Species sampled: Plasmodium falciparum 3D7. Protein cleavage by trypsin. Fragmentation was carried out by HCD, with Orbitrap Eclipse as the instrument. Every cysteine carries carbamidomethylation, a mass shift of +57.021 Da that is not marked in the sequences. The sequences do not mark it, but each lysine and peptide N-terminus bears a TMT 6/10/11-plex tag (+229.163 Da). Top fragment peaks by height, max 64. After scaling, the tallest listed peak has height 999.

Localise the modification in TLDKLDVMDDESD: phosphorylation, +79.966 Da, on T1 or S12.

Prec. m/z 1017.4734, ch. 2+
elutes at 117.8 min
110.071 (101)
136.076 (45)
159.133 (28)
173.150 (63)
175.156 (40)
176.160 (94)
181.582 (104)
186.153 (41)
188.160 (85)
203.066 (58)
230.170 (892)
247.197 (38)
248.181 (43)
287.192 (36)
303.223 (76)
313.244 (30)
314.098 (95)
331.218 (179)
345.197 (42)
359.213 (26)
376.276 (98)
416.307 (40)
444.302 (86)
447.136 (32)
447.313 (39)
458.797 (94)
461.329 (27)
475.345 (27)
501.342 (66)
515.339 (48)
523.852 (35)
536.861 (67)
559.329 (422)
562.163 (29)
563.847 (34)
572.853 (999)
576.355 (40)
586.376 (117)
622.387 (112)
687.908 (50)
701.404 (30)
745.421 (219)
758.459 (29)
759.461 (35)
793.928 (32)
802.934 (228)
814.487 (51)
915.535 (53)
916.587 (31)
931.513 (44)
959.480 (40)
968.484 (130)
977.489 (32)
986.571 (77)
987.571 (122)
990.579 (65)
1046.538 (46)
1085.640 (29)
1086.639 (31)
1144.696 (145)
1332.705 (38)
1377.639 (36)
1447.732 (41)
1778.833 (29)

S12, not T1, is consistent with b(3) at 559.329, b(6)++ at 572.853 and b(10)++ at 802.934. The peptide is TLDKLDVMDDES(ph)D, with the modification on S12.

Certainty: secure, 99%
Interpreted peaks:
331.218	b(1)
444.302	b(2)
559.329	b(3)
916.587	b(4)
1144.696	b(6)
572.853	b(6)++
622.387	b(7)++
687.908	b(8)++
745.421	b(9)++
802.934	b(10)++
203.066	y(2)-H3PO4
447.136	y(4)-H3PO4
562.163	y(5)-H3PO4
1377.639	y(10)-H3PO4
563.847	b(6)-H2O++
793.928	b(10)-H2O++
303.223	a(1)
416.307	a(2)
968.484	parent-H3PO4++
586.376	internal LDK
701.404	internal DKLD
230.170	cleaved tag